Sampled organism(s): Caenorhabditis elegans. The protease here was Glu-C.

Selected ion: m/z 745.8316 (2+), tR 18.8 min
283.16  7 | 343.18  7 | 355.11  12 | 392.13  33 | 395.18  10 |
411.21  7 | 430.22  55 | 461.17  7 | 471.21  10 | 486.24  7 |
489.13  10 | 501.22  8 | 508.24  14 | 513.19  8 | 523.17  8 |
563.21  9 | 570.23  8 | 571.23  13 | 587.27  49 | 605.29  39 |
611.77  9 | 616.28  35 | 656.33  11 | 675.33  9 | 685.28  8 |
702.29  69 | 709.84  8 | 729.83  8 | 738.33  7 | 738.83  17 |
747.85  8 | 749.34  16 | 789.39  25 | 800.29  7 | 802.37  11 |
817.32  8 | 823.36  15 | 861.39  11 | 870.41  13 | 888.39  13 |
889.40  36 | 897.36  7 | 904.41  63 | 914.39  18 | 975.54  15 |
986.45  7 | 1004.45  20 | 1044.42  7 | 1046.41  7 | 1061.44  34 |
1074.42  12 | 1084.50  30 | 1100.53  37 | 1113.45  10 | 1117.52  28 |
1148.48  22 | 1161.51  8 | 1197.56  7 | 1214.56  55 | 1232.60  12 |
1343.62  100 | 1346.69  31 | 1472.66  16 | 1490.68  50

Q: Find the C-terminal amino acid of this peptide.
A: Glutamate, E.

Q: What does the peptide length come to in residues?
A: 13 amino acid residues.

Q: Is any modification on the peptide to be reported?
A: No modifications to list.

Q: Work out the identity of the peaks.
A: y5 587.27, y6 702.29, y7 817.32, y9 1061.44, y10 1148.48, b7 789.39, b8 904.41, b10 1100.53, b11 1214.56, b12 1343.62, y5-NH3 570.23, y6-NH3 685.28, y7-NH3 800.29, y9-NH3 1044.42, b11-NH3 1197.56

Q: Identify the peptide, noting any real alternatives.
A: TQLSPFDDPVNEE
Estimated confidence: near certain

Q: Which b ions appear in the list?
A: b7, b8, b10, b11 and b12.

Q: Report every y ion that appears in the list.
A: y5, y6, y7, y9 and y10.